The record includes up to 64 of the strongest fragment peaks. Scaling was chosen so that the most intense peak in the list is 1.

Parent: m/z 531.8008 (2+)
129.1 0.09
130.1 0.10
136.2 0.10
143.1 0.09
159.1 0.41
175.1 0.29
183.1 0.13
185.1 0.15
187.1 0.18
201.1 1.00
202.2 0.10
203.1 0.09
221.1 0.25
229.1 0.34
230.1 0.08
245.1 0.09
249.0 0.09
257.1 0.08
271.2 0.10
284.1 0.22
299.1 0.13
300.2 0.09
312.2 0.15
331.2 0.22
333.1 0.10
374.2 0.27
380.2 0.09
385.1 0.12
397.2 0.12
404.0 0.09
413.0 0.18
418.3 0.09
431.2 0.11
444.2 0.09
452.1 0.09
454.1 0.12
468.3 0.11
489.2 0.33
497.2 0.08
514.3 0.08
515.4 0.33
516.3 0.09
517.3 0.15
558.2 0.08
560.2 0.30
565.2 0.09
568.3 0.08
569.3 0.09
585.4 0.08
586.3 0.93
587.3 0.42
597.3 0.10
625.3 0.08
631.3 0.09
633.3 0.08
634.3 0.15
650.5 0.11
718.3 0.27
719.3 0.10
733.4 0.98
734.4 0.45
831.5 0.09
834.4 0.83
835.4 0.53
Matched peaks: 175.1 [y1 +R], 515.4 [y4 +NIL], 586.3 [y5 +A], 733.4 [y6 +F], 834.4 [y7 +T], 229.1 [b2 +DL], 271.2 [y2-NH3], 569.3 [y5-NH3], 312.2 [b3-H2O], 201.1 [a2], 516.3 [y4 13C], 587.3 [y5 13C], 734.4 [y6 13C], 835.4 [y7 13C]
Peptide matches:
- DLTFANILR (prob. 0.99)
Modified residues: none
Elemental formula: C48H79N13O14
Calculated monoisotopic mass: 1061.5869 Da
Bonds covered: 5 of 8
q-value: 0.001
Precursor neutral mass: 1061.587 Da

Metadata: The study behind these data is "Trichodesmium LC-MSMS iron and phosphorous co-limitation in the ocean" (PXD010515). Species: Trichodesmium erythraeum IMS101. The sample: strain: IMS101. Proteins were proteolysed with trypsin. The instrument was Orbitrap Fusion. Fragment m/z values are accurate only to about 0.5.